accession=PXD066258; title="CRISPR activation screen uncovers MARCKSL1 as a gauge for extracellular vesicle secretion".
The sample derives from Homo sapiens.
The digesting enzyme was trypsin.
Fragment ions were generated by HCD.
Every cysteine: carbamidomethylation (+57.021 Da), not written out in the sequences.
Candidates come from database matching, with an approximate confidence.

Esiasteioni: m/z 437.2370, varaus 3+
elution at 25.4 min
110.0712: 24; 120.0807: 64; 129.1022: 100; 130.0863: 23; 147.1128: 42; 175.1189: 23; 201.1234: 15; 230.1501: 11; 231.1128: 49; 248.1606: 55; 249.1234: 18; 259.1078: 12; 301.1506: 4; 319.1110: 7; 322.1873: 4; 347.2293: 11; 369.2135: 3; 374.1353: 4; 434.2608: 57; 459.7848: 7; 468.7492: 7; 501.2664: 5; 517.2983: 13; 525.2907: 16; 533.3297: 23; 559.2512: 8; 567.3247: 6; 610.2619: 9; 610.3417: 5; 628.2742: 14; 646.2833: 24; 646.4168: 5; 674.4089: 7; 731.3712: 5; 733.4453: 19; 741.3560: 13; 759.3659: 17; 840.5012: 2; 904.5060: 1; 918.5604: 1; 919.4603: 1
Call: EFDGKSLVSVTK, probability 99%
Intensity explained: 72% | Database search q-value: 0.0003
Interpreted peaks:
  147.11 y(1)
  248.16 y(2)
  347.23 y(3)
  434.26 y(4)
  533.33 y(5)
  646.42 y(6)
  733.45 y(7)
  918.56 y(9)
  459.78 y(9)²⁺
  517.30 y(10)²⁺
  129.10 y(1)-H2O
  130.09 y(1)-NH3
  230.15 y(2)-H2O
  259.11 b(2)-H2O
  374.14 b(3)-H2O
  559.25 b(5)-H2O
  646.28 b(6)-H2O
  759.37 b(7)-H2O
  249.12 a(2)
  201.12 int. SL
  301.15 int. DGK
  120.08 immonium F